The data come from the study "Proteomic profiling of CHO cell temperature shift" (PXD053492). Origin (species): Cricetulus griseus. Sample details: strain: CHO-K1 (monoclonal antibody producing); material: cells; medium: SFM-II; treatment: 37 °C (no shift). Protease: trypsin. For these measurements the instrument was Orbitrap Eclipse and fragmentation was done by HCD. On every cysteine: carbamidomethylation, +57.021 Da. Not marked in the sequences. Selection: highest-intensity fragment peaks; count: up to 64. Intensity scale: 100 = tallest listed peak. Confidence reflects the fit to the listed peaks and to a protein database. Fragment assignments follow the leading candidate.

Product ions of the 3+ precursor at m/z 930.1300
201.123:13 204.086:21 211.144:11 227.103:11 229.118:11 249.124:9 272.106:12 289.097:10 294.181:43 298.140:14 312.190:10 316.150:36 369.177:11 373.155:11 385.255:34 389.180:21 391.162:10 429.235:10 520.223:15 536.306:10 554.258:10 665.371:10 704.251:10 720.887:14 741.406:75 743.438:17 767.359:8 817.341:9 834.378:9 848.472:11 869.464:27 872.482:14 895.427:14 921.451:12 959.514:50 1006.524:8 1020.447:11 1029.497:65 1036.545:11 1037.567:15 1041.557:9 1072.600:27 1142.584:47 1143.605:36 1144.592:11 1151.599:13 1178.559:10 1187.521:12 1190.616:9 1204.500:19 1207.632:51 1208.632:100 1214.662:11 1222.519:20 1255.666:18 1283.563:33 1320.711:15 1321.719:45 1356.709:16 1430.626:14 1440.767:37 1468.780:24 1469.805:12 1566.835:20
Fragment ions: 294.181 [internal-TPL-H2O], 312.190 [internal-TPL], 385.255 [y3], 704.251 [b6-NH3], 741.406 [y6], 817.341 [b7-NH3], 869.464 [y7], 1029.497 [y8], 1142.584 [y9], 1204.500 [b11-H2O], 1222.519 [b11], 1255.666 [y10], 1356.709 [y11], 1469.805 [y12], 1566.835 [y13]
Assignment: QYEDQGLGETTPLTIICQPMQPLR
How sure: 90%
Mods: only the fixed ones
Calculated mass: 2787.3572 Da
Explained intensity: 32%
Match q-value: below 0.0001
Order not fixed by the main ion series: Q1-T11, P19-Q21, P22-R24
Further peaks fit a co-eluting peptide: EVLDYSAPTTNGTPEAALSEDINLIR, 3+, precursor 930.47. Ions: 229.118 [b2], 743.438 [y6], 872.482 [y7], 959.514 [y8], 1072.600 [y9], 1440.767 [y13]